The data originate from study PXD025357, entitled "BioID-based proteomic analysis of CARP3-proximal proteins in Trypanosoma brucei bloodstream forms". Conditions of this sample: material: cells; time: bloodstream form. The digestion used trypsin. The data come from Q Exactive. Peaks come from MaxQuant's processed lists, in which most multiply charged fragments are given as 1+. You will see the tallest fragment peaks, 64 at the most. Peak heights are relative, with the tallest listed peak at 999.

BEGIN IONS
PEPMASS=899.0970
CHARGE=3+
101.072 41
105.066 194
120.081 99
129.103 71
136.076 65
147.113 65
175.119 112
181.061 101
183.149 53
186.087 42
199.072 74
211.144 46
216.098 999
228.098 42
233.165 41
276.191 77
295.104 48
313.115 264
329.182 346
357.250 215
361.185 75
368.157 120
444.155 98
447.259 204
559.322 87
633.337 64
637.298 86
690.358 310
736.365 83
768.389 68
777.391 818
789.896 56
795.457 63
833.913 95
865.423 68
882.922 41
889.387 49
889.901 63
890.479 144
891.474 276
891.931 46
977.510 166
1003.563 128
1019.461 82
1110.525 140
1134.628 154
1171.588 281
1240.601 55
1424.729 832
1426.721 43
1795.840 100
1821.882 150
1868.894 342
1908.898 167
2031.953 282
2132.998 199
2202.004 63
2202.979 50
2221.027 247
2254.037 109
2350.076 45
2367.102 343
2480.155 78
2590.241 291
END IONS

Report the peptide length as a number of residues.
It contains 23 residues.

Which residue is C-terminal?
Arginine, i.e. R.

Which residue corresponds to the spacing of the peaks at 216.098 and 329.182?
With a residue mass of 113.084, leucine or isoleucine (L/I) matches the gap of 113.084.

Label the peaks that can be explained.
- 175.119: y1
- 361.185: y3
- 637.298: y5
- 736.365: y6
- 977.510: y8
- 1171.588: y9
- 1424.729: y12
- 833.913: y14++
- 1868.894: y16
- 2031.953: y17
- 2132.998: y18
- 1110.525: y19++
- 2367.102: y20
- 1240.601: y21++
- 216.098: b2
- 329.182: b3
- 768.389: y13-NH3++
- 882.922: y15-NH3++
- 2202.004: y19-H2O
- 2350.076: y20-NH3
- 2590.241: y22-H2O
- 199.072: b2-NH3
- 101.072: immonium Q
- 120.081: immonium F
- 136.076: immonium Y

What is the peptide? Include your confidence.
SQIFSTYSDNQPGVH[Carbamidomethyl]IQVFEGER (prob. 90%)

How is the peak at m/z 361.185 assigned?
m/z 361.185 is assigned as y3, that is, the last 3 residues (GER), charge 1+.

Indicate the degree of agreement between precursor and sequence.
Compared with the calculated m/z (899.0964), the error amounts to +0.7 ppm.

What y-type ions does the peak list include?
y1, y3, y5, y6, y8, y9, y12, y14, y16, y17, y18, y19, y20 and y21.

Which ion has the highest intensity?
m/z 216.098 is due to b2, that is, the first 2 residues (SQ), charge 1+.